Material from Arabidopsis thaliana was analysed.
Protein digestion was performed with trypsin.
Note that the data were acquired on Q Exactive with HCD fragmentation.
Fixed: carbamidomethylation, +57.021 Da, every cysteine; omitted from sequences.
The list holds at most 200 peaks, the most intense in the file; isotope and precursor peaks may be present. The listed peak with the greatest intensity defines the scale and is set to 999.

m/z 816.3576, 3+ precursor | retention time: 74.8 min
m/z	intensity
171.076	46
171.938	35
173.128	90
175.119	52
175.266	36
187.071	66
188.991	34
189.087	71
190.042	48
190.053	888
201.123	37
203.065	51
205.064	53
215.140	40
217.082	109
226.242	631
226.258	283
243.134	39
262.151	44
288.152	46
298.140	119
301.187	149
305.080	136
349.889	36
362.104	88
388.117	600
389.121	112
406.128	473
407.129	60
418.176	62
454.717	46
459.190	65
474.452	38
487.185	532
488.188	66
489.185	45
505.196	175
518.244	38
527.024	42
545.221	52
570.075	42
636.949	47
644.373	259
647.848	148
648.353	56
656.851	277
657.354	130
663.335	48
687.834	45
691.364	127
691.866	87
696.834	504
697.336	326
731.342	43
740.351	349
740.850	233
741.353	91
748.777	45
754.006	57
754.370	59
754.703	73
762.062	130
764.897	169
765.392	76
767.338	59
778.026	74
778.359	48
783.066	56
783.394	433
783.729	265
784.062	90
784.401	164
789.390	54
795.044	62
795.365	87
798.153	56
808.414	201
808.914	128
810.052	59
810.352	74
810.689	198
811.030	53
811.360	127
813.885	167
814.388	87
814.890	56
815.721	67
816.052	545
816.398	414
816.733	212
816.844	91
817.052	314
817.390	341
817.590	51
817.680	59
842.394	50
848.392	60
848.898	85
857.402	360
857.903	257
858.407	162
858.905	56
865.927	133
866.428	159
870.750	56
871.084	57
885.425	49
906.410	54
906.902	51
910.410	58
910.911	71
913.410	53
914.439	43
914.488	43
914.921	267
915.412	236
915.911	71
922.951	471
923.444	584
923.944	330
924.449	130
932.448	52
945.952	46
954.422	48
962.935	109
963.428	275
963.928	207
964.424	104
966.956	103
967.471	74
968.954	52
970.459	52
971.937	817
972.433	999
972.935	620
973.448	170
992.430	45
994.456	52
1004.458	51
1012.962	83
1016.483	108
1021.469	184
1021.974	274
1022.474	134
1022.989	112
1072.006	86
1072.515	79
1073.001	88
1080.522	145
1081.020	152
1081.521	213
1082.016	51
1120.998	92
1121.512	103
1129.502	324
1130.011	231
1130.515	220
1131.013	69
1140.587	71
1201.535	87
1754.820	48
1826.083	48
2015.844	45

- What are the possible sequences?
  [Acetyl]-M[Oxidation]DTVNDSFSPGSSRPS[Phospho]PATLSR - very likely

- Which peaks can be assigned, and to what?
  int. TV-CO 173.128; y1 175.119; int. DT-CO 189.087; b1 190.053; int. TV 201.123; int. DS 203.065; int. TL 215.140; int. DT 217.082; y2 262.151; b2 305.080; b3-H2O 388.117; b3-H2O M+1 389.121; b3 406.128; b3 M+1 407.129; y8++ 454.717; b4-H2O 487.185; b4-H2O M+1 488.188; b4 505.196; y6 644.373; y13-H3PO4++ 647.848; y13-H3PO4++ M+1 648.353; y13-H2O++ 687.834; y14-H3PO4++ 691.364; y14-H3PO4++ M+1 691.866; y13++ 696.834; y13++ M+1 697.336; y14-H2O++ 731.342; y14++ 740.351; y14++ M+1 740.850; y14++ M+2 741.353; y15-H3PO4++ 764.897; y15-H3PO4++ M+1 765.392; y16-H3PO4++ 808.414; y16-H3PO4++ M+1 808.914; prec-H2O+++ 810.352; prec-H2O+++ M+1 810.689; prec-H2O+++ M+2 811.030; prec-H2O+++ M+3 811.360; y15++ 813.885; y15++ M+1 814.388; y15++ M+2 814.890; y16-H2O++ 848.392; y16-H2O++ M+1 848.898; y16++ 857.402; y16++ M+1 857.903; y16++ M+2 858.407; y16++ M+3 858.905; y17-H3PO4++ 865.927; y17-H3PO4++ M+1 866.428; y17++ 914.921; y18-H3PO4++ 922.951; y18-H3PO4++ M+1 923.444; y18-H3PO4++ M+2 923.944; y18-H3PO4++ M+3 924.449; y18-H2O++ 962.935; y18-NH3++ 963.428; y18-NH3++ M+1 963.928; y18-NH3++ M+2 964.424; y18++ 971.937; y18++ M+1 972.433; y18++ M+2 972.935; y19-NH3++ 1012.962; y19++ 1021.469; y19++ M+1 1021.974; y19++ M+2 1022.474; y21-H3PO4++ 1080.522; y21-H3PO4++ M+1 1081.020; y21-H3PO4++ M+2 1081.521; y21-H3PO4++ M+3 1082.016; y21-NH3++ 1120.998; y21++ 1129.502; y21++ M+1 1130.011; y21++ M+2 1130.515; y21++ M+3 1131.013